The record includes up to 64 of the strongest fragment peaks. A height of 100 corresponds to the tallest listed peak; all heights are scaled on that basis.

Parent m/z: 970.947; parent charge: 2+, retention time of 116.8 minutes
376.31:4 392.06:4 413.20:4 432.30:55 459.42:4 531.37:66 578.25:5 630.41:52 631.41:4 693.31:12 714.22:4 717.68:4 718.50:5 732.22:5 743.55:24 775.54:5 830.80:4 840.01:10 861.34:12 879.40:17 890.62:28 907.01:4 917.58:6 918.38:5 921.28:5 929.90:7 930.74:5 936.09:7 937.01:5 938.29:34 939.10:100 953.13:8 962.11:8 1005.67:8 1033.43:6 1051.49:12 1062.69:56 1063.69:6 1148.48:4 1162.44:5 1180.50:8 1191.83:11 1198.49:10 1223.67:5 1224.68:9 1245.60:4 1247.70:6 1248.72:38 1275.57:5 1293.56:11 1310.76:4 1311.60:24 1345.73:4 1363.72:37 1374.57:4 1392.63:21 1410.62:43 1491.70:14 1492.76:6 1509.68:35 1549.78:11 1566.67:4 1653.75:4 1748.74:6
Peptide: FDEGEDGEGDFLVVGSIR (almost certain)
Mods: none
Elemental formula: C84H125N21O32
Bond coverage: 14 of 17
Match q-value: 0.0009
Organism: Homo sapiens
Precursor neutral mass: 1939.879 Da
Fragment ions: 392.06 [b3] | 432.30 [y4] | 531.37 [y5] | 578.25 [b5] | 630.41 [y6] | 631.41 [y6 13C] | 693.31 [b6] | 732.22 [b7-H2O] | 743.55 [y7] | 775.54 [y15^2] | 840.01 [y16^2] | 861.34 [b8-H2O] | 879.40 [b8] | 890.62 [y8] | 962.11 [precursor-H2O^2] | 1005.67 [y9] | 1033.43 [b10-H2O] | 1051.49 [b10] | 1062.69 [y10] | 1063.69 [y10 13C] | 1180.50 [b11-H2O] | 1191.83 [y11] | 1198.49 [b11] | 1248.72 [y12] | 1293.56 [b12-H2O] | 1311.60 [b12] | 1345.73 [y13-H2O] | 1363.72 [y13] | 1392.63 [b13-H2O] | 1410.62 [b13] | 1491.70 [b14-H2O] | 1509.68 [b14] | 1549.78 [y15] | 1566.67 [b15] | 1653.75 [b16] | 1748.74 [b17-H2O]

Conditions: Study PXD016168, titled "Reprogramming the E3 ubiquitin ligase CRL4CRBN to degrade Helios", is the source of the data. Sampled organism(s): Homo sapiens. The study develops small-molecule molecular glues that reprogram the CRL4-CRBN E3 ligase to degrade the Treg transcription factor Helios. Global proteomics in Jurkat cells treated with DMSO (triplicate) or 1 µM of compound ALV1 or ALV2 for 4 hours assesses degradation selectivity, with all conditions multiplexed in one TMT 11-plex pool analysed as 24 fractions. Recorded for this sample: run type: fraction series; strain: Jurkat; material: cells; health: T-cell acute lymphoblastic leukemia cell line; time: 4 hours; tmt channels: vehicle (DMSO) x3, ALV1 1 µM, ALV2 1 µM; fraction: 23. The enzyme used for digestion was trypsin. Spectra were acquired by CID fragmentation; the instrument was Orbitrap Fusion Lumos. Fragment masses are of low resolution, good to about 0.5 m/z.